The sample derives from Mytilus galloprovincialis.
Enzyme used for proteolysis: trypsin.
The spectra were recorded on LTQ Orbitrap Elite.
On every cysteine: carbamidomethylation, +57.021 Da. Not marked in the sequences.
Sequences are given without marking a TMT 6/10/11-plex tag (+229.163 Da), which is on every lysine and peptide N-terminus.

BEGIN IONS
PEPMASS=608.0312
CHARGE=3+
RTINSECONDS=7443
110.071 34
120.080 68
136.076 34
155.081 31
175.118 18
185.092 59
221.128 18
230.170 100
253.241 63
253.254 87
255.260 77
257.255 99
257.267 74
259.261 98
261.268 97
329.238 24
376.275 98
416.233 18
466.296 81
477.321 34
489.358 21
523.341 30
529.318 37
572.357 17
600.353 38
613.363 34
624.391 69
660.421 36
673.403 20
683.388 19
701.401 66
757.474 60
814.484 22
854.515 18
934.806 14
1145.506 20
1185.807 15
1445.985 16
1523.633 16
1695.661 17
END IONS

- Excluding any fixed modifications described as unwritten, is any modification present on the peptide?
  The answer is no.

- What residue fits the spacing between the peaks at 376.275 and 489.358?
  The spacing comes out at 113.083. That corresponds to leucine or isoleucine (L/I), residue mass 113.084.

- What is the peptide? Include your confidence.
  EGLATIPGPPGNIK (0.99)

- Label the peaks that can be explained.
  230.170	whole tag
376.275	y1
416.233	b2
489.358	y2
529.318	b3
572.357	a4
600.353	b4
660.421	y4
673.403	a5
683.388	b5-H2O
701.401	b5
757.474	y5
814.484	b6

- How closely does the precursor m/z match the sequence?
  The m/z calculates to 608.0328, so the error is -2.6 ppm.

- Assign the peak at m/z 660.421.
  The peak at m/z 660.421 comes from y4, that is, the last 4 residues (GNIK), charge 1+.

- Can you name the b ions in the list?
  b2, b3, b4, b5 and b6.

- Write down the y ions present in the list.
  y1, y2, y4 and y5.